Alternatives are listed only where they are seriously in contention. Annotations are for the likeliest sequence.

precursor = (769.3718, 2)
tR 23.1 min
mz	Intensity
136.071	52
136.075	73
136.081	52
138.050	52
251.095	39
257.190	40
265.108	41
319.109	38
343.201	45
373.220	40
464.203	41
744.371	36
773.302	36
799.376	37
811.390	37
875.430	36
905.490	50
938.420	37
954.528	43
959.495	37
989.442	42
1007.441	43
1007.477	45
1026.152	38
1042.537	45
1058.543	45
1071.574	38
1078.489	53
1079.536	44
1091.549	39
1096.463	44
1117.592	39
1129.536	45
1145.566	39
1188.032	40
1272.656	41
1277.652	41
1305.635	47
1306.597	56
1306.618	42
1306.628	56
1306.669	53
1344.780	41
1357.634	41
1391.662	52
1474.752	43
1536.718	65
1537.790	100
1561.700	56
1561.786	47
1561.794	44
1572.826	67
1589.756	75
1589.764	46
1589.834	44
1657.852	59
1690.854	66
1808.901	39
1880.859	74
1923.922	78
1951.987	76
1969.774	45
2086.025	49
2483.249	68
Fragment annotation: 343.201 y6²⁺ | 905.490 y8 | 1091.549 y9 | 1096.463 b9 | 1306.618 b11 | 1078.489 b9-H2O | 1129.536 b10-CH4SO | 136.075 Y immonium
Best candidate: GEIM[+15.9949]WGYKDPLVN
Est. probability: 90%
Other possibilities: n/a
Mods: oxidation on M4
Protein: Scavenger receptor class B member 1 (SCARB1, Q8WTV0)
Position in protein: 177-189
Protein's organism: Homo sapiens

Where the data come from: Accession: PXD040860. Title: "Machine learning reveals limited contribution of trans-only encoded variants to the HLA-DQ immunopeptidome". In terms of species, the sample is from Homo sapiens. Sample conditions: run type: fraction series; strain: IHW09004; material: HLA-homozygous B lymphoblastoid cells; medium: RPMI with 15% fetal bovine serum and sodium pyruvate; extract: HLA-DQ-bound peptides (SPVL3 antibody affinity eluate); fraction: RP-HPLC fraction 23. Proteolytic digestion was not part of the sample preparation. These spectra were measured on TripleTOF 5600.